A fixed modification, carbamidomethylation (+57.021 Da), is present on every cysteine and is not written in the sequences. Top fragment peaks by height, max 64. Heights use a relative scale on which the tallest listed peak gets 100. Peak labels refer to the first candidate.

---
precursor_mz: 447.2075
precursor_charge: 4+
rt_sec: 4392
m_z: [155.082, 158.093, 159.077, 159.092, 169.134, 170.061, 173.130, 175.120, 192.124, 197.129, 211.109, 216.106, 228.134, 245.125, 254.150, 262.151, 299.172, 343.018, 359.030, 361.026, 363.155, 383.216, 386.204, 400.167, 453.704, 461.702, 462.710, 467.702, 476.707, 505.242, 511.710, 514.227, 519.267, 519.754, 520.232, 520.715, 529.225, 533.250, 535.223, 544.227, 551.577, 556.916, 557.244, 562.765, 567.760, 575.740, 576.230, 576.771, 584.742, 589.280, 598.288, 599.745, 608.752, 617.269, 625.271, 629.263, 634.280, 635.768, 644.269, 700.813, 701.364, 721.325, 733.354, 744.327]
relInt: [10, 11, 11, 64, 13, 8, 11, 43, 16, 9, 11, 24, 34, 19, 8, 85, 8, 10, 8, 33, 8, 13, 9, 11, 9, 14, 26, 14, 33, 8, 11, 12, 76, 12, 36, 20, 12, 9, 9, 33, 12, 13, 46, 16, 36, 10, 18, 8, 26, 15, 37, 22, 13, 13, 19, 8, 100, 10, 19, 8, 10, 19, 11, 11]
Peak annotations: 175.120 = y_1 +R, 262.151 = y_2 +S, 519.267 = y_4 +AW, 721.325 = y_6 +SD, 608.752 = y_11++, 644.269 = y_12++ +A, 700.813 = y_13++ +L, 744.327 = y_14++ +S, 228.134 = b_2 +VQ, 299.172 = b_3 +A, 386.204 = b_4 +S, 158.093 = y_1-NH3, 245.125 = y_2-NH3, 216.106 = y_3-NH3++, 617.269 = y_5-NH3, 599.745 = y_11-H2O++, 211.109 = b_2-NH3, 159.092 = W immonium
ID: VQASLAEGASLSDAWSR + a calcium ion in place of two protons (+37.947 Da) (site open)
Assignment confidence: probable
Protein match: Photosystem II CP47 reaction center protein (psbB, P37255); Residues: 288-304; Measured neutral mass: 1784.801 Da

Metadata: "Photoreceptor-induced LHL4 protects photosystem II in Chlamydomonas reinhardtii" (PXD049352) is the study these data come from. Sampled organism(s): Chlamydomonas reinhardtii. Digestion enzyme: trypsin. The instrument used was Orbitrap Exploris 480.